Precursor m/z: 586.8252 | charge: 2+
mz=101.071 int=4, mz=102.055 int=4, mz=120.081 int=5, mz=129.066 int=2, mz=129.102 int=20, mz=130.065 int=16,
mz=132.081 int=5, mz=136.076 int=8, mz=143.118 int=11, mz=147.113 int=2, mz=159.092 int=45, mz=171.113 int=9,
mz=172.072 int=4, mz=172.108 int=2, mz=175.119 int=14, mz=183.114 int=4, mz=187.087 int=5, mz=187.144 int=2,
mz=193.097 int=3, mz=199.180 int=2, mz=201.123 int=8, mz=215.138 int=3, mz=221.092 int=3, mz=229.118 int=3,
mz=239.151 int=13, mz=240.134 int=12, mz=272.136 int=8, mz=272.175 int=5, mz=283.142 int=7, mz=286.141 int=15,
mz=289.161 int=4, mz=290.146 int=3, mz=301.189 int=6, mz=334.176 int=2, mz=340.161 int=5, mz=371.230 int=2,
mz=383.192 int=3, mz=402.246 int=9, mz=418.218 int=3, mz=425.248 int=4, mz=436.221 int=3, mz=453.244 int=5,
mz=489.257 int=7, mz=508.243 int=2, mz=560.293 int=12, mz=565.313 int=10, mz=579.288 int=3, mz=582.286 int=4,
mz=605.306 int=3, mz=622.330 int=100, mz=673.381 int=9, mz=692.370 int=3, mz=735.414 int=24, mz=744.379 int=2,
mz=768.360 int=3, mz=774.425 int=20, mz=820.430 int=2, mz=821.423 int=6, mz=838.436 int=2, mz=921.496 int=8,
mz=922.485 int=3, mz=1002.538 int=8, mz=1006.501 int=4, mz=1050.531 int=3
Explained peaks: {"y1 +R": 175.119, "y3 +WG": 418.218, "y4 +A": 489.257, "y5 +A": 560.293, "y6 +L": 673.381, "y7 +T": 774.425, "y9 +DI": 1002.538, "b2 +VA": 171.113, "b3 +D": 286.141, "y5-NH3++": 272.136, "a2": 143.118, "W immonium": 159.092}
ID: VADITLAAWGR (prob. 0.99)
Mods: none | Elemental formula: C53H85N15O15 | Theoretical neutral mass: 1171.6350 Da | Precursor mass error: +0.8 ppm | Intensity explained: 31% | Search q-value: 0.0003

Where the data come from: The protease used was trypsin. Acquisition was done on Orbitrap Fusion. Fragment m/z values are singly charged equivalents where a charge could be assigned, and as recorded otherwise.